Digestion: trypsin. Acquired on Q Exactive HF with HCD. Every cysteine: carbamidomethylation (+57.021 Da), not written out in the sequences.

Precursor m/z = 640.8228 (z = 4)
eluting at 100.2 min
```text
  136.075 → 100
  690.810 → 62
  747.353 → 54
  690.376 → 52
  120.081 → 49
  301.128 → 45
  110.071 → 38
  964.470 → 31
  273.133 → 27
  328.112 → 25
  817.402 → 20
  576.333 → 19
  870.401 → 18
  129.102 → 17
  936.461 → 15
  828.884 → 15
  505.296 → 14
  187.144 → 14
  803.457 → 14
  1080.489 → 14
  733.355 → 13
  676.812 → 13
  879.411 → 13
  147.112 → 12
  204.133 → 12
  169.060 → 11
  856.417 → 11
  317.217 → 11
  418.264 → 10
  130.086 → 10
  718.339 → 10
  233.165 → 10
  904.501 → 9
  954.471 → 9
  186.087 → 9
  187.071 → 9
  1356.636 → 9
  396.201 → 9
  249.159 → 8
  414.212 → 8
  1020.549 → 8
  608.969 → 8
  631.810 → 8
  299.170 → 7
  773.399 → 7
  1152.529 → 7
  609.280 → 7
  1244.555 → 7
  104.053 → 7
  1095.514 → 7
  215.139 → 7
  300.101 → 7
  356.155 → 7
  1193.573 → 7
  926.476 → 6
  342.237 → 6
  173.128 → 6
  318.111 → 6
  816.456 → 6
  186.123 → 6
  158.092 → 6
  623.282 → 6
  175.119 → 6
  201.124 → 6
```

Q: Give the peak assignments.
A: imm(Y) 136.075; b12++ 690.810; b13++ 747.353; y7 690.376; b2 301.128; imm(H) 110.071; a2 273.133; y6 576.333; b15-H2O++ 870.401; y1-H2O 129.102; b14++ 828.884; y5 505.296; internal TI-CO 187.144; y8 803.457; b15++ 879.411; y1 147.112; y2 204.133; y3 317.217; y4 418.264; y1-NH3 130.086; y9 904.501; internal NA 186.087; b3-H2O 396.201; b3 414.212; internal INA 299.170; b11++ 609.280; internal TI 215.139; y2-H2O 186.123; internal NA-CO 158.092; y4-NH3++ 201.124

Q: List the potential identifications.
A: HYISSTAERDGYLYTINASTLGK
Confidence: 0.99